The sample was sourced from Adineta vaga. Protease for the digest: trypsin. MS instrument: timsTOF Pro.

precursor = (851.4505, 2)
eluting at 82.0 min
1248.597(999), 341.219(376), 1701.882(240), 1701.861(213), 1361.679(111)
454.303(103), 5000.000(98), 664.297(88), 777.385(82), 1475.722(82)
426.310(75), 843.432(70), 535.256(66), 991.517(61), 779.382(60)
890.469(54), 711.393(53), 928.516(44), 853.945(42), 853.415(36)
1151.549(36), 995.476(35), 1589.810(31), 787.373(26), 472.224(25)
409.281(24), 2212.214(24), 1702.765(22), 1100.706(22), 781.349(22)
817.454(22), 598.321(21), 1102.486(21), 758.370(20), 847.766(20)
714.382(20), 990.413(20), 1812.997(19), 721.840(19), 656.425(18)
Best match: LLNLPC[Carbamidomethyl]TLLEC[Carbamidomethyl]DLK, 99%
Formula: C74H128N18O23S2 | Error: +1.4 ppm | Share of listed intensity explained: 65% | Cleavages seen: 9 of 13 | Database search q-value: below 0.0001 | Precursor neutral mass: 1700.886 Da | Order taken from the database: C11-K14
Annotation:
ion	m/z
b3	341.219
a4	426.310
b4	454.303
int LPC[Carbamidomethyl]T	472.224
y4	535.256
y5	664.297
b6	711.393
y6	777.385
y7	890.469
y8	991.517
y9	1151.549
y10	1248.597
y11	1361.679
y12	1475.722